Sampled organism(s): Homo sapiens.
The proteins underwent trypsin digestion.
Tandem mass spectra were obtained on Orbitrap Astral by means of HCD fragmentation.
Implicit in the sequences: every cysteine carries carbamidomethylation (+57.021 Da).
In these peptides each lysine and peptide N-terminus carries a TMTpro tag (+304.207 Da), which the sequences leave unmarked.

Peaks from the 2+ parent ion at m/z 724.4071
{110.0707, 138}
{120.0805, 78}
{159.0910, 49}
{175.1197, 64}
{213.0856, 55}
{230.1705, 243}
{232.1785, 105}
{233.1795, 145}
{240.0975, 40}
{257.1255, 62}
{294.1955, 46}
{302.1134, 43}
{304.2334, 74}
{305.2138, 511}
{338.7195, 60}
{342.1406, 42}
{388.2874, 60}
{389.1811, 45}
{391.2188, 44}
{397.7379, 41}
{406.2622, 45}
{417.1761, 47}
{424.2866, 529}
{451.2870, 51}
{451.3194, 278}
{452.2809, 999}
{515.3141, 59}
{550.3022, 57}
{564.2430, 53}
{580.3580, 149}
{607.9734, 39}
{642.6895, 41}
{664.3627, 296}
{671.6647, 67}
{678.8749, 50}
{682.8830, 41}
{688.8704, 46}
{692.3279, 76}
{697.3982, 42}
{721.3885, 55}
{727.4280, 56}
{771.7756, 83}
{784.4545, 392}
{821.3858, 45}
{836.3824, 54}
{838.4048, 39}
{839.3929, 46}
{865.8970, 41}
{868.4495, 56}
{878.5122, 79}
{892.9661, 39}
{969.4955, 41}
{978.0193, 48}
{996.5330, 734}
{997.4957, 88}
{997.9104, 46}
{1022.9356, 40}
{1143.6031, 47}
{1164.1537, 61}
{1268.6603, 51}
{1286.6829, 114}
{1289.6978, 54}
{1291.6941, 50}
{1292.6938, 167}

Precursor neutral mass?
Applying (m/z − 1.00728) × 2 yields 1446.800 Da.

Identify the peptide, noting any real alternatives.
FPDGFEK
Reliability: 0.98

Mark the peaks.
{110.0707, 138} unassigned
{120.0805, 78} F immonium
{159.0910, 49} unassigned
{175.1197, 64} unassigned
{213.0856, 55} internal PD
{230.1705, 243} unassigned
{232.1785, 105} unassigned
{233.1795, 145} unassigned
{240.0975, 40} unassigned
{257.1255, 62} unassigned
{294.1955, 46} unassigned
{302.1134, 43} unassigned
{304.2334, 74} unassigned
{305.2138, 511} whole tag
{338.7195, 60} unassigned
{342.1406, 42} unassigned
{388.2874, 60} unassigned
{389.1811, 45} unassigned
{391.2188, 44} unassigned
{397.7379, 41} unassigned
{406.2622, 45} unassigned
{417.1761, 47} internal PDGF
{424.2866, 529} a1
{451.2870, 51} unassigned
{451.3194, 278} y1
{452.2809, 999} b1
{515.3141, 59} unassigned
{550.3022, 57} unassigned
{564.2430, 53} unassigned
{580.3580, 149} y2
{607.9734, 39} unassigned
{642.6895, 41} unassigned
{664.3627, 296} b3
{671.6647, 67} unassigned
{678.8749, 50} unassigned
{682.8830, 41} unassigned
{688.8704, 46} unassigned
{692.3279, 76} unassigned
{697.3982, 42} unassigned
{721.3885, 55} b4
{727.4280, 56} y3
{771.7756, 83} unassigned
{784.4545, 392} y4
{821.3858, 45} unassigned
{836.3824, 54} unassigned
{838.4048, 39} unassigned
{839.3929, 46} unassigned
{865.8970, 41} unassigned
{868.4495, 56} b5
{878.5122, 79} unassigned
{892.9661, 39} unassigned
{969.4955, 41} a6
{978.0193, 48} unassigned
{996.5330, 734} y6
{997.4957, 88} b6
{997.9104, 46} unassigned
{1022.9356, 40} unassigned
{1143.6031, 47} unassigned
{1164.1537, 61} unassigned
{1268.6603, 51} unassigned
{1286.6829, 114} unassigned
{1289.6978, 54} unassigned
{1291.6941, 50} unassigned
{1292.6938, 167} unassigned

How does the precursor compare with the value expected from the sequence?
-0.5 ppm, based on a calculated m/z of 724.4075.

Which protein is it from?
ATP-binding cassette sub-family F member 3 (ABCF3, Q9NUQ8), residues 480 to 486.